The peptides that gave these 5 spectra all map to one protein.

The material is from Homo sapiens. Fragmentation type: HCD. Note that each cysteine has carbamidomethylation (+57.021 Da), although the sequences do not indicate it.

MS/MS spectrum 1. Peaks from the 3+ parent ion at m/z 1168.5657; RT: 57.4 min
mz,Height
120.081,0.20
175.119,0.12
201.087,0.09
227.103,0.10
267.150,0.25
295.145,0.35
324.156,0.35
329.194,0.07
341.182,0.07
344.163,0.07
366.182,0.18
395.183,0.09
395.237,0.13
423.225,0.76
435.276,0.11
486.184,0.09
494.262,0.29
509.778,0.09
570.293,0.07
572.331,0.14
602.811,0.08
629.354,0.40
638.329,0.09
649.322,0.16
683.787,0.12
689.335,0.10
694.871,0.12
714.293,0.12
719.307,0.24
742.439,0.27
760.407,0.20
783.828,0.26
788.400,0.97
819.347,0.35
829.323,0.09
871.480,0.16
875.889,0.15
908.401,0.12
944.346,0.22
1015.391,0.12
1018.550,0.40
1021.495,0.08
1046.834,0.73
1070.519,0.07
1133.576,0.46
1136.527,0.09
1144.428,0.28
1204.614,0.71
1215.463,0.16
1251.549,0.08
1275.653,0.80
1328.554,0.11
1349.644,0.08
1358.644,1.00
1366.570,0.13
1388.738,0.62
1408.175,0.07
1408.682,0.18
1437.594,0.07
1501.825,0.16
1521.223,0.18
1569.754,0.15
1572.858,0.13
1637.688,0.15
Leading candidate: FFAPPEVPESGDLDDDAEAILAADFEIGHFLR
ID confidence: 99%
Assigned peaks:
mz,ion
175.119,y1
435.276,y3
572.331,y4
629.354,y5
742.439,y6
871.480,y7
1018.550,y8
509.778,y8++
1133.576,y9
1204.614,y10
602.811,y10++
1275.653,y11
638.329,y11++
1388.738,y12
694.871,y12++
1501.825,y13
1572.858,y14
1358.644,y25++
1408.175,y26++
1521.223,y28++
1569.754,y29++
1046.834,y29+++
1070.519,y30+++
295.145,b2
366.182,b3
689.335,b6
788.400,b7
1349.644,y25-H2O++
267.150,a2
760.407,a7
201.087,int AE
227.103,int PE
324.156,int PPE
423.225,int PPEV
486.184,int PESGD
649.322,int PPEVPE
120.081,imm(F)
1408.682,y26++ M+1

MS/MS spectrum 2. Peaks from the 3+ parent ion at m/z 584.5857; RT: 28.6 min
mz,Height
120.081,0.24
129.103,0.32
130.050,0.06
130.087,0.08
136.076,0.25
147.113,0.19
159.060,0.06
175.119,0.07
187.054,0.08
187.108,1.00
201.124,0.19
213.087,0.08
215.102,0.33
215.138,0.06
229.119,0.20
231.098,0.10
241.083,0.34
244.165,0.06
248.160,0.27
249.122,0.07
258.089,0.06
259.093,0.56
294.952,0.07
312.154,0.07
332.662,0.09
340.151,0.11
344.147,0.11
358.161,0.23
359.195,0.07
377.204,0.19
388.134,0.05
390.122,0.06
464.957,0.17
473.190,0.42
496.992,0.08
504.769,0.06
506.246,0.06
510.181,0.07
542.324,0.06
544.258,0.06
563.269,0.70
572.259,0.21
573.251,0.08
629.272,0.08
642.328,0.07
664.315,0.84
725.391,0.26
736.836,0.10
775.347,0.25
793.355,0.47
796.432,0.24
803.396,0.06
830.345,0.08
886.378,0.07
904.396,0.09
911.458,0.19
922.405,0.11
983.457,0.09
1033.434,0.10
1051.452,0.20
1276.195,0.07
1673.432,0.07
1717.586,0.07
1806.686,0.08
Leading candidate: DVEEVEEEETGEETK
ID confidence: 99%
Assigned peaks:
mz,ion
147.113,y1
248.160,y2
377.204,y3
506.246,y4
563.269,y5
664.315,y6
332.662,y6++
793.355,y7
922.405,y8
1051.452,y9
215.102,b2
344.147,b3
473.190,b4
572.259,b5
830.345,b7
129.103,y1-H2O
130.087,y1-NH3
359.195,y3-H2O
775.347,y7-H2O
904.396,y8-H2O
1033.434,y9-H2O
187.108,a2
201.124,int VE-CO
213.087,int ET-H2O
229.119,int VE
231.098,int ET
241.083,int EE-H2O
259.093,int EE
340.151,int VEE-H2O
358.161,int VEE
388.134,int EEE

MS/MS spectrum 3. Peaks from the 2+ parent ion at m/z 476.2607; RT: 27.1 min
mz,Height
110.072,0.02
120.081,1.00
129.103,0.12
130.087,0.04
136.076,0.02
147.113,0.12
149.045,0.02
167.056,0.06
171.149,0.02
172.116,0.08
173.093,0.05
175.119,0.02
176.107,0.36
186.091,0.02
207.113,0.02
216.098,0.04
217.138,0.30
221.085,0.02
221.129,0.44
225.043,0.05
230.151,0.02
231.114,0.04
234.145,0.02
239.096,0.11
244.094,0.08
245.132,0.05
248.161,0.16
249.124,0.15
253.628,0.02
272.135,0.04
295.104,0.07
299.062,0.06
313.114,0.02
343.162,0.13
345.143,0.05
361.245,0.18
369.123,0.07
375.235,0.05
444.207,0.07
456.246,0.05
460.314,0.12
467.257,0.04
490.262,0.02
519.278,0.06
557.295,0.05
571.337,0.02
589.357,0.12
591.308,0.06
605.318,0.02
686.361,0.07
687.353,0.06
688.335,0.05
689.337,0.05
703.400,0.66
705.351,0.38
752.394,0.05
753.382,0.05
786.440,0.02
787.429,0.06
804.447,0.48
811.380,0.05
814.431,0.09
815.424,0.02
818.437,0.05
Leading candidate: FTNEVLTK
ID confidence: 99%
Assigned peaks:
mz,ion
147.113,y1
248.161,y2
361.245,y3
460.314,y4
589.357,y5
703.400,y6
804.447,y7
249.124,b2
129.103,y1-H2O
130.087,y1-NH3
230.151,y2-H2O
786.440,y7-H2O
231.114,b2-H2O
221.129,a2
467.257,p-H2O++
216.098,int TN
244.094,int NE
343.162,int NEV
345.143,int TNE
444.207,int TNEV
456.246,int NEVL
120.081,imm(F)

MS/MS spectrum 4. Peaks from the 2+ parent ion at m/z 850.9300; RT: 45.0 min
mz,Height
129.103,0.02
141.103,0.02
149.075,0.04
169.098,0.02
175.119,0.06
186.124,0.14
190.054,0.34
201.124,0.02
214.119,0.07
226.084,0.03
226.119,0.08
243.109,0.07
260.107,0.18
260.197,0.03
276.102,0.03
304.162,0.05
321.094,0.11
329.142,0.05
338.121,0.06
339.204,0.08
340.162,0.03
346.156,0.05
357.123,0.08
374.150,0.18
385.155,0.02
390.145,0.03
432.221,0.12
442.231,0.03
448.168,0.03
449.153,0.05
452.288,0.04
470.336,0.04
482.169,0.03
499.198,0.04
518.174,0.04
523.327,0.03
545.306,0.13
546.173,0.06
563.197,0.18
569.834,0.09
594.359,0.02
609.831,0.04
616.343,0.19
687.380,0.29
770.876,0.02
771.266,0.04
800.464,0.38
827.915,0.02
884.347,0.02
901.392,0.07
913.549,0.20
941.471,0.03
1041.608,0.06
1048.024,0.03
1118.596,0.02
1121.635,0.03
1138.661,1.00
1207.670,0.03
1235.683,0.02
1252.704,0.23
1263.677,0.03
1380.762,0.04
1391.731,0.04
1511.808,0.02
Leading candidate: (ac)-M(ox)MQNPQILAALQER
ID confidence: 95%
Assigned peaks:
mz,ion
175.119,y1
304.162,y2
432.221,y3
545.306,y4
616.343,y5
687.380,y6
800.464,y7
913.549,y8
1041.608,y9
1138.661,y10
569.834,y10++
1252.704,y11
1380.762,y12
1511.808,y13
190.054,b1
321.094,b2
449.153,b3
563.197,b4
901.392,b7
1121.635,y10-NH3
1235.683,y11-NH3
385.155,b3-CH4SO
499.198,b4-CH4SO
546.173,b4-NH3
226.119,int PQ
243.109,int QN
260.107,int MQ
339.204,int PQI
340.162,int QNP
374.150,int MQN
442.231,int ALQE
452.288,int PQIL
523.327,int PQILA
594.359,int PQILAA

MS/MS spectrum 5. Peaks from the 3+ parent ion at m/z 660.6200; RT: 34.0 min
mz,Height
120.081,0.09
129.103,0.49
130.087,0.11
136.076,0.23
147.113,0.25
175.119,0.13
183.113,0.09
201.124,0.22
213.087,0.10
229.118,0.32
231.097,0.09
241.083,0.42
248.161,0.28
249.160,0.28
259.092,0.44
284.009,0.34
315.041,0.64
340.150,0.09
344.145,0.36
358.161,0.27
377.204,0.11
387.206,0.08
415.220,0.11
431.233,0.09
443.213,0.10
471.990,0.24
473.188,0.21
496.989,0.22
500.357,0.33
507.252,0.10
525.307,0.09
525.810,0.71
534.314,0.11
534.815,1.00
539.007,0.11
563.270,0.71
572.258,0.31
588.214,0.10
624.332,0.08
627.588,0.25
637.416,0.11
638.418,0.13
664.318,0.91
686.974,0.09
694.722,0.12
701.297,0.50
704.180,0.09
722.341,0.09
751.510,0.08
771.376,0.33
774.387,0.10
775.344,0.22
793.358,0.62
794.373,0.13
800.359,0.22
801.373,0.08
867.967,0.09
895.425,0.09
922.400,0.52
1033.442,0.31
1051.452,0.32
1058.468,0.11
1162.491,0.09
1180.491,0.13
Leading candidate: LDDVEEVEEEETGEETK
ID confidence: 99%
Assigned peaks:
mz,ion
147.113,y1
248.161,y2
377.204,y3
563.270,y5
664.318,y6
793.358,y7
922.400,y8
1051.452,y9
1180.491,y10
229.118,b2
344.145,b3
443.213,b4
572.258,b5
701.297,b6
800.359,b7
1058.468,b9
129.103,y1-H2O
130.087,y1-NH3
775.344,y7-H2O
1033.442,y9-H2O
1162.491,y10-H2O
201.124,a2
415.220,a4
213.087,int ET-H2O
231.097,int ET
241.083,int EE-H2O
259.092,int EE
340.150,int VEE-H2O
358.161,int VEE
473.188,int DVEE

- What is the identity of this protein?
  Nucleosome assembly protein 1-like 1 (NAP1L1, P55209).

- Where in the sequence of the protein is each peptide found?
  LDDVEEVEEEETGEETK (16-32), DVEEVEEEETGEETK (18-32), MMQNPQILAALQER (42-55), FTNEVLTK (224-231), FFAPPEVPESGDLDDDAEAILAADFEIGHFLR (300-331).

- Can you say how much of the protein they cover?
  Covered: 71 of 391 residues = 18%.